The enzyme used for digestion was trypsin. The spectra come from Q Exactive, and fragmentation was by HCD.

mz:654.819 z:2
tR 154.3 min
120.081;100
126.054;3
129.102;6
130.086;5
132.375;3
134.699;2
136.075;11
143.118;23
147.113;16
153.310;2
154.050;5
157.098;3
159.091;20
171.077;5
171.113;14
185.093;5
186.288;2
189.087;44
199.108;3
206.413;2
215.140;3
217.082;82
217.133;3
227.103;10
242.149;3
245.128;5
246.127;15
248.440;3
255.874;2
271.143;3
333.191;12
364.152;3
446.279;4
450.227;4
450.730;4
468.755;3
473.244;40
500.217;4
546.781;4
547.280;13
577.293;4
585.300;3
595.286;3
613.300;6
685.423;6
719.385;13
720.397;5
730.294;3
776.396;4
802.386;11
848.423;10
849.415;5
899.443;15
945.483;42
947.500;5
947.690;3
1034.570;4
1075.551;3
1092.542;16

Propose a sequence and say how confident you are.
SEFPESWLWK
Estimated confidence: 0.99

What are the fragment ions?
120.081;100 imm. F
126.054;3 none
129.102;6 y1-H2O
130.086;5 y1-NH3
132.375;3 none
134.699;2 none
136.075;11 none
143.118;23 none
147.113;16 y1
153.310;2 none
154.050;5 none
157.098;3 none
159.091;20 imm. W
171.077;5 none
171.113;14 none
185.093;5 none
186.288;2 none
189.087;44 a2
199.108;3 internal-PE-CO
206.413;2 none
215.140;3 none
217.082;82 b2
217.133;3 internal-FP-CO
227.103;10 internal-PE
242.149;3 none
245.128;5 internal-FP
246.127;15 none
248.440;3 none
255.874;2 none
271.143;3 none
333.191;12 y2
364.152;3 b3
446.279;4 y3
450.227;4 none
450.730;4 none
468.755;3 none
473.244;40 y7 2+
500.217;4 internal-PESW
546.781;4 y8 2+
547.280;13 none
577.293;4 none
585.300;3 none
595.286;3 none
613.300;6 internal-PESWL
685.423;6 none
719.385;13 y5
720.397;5 none
730.294;3 none
776.396;4 none
802.386;11 none
848.423;10 y6
849.415;5 none
899.443;15 none
945.483;42 y7
947.500;5 none
947.690;3 none
1034.570;4 none
1075.551;3 none
1092.542;16 y8

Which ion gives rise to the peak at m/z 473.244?
What appears at m/z 473.244 is y7 2+, namely the last 7 residues (PESWLWK), charge 2+.

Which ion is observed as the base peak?
You are looking at imm. F at m/z 120.081, which corresponds to the immonium ion of phenylalanine.

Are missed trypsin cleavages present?
No missed sites.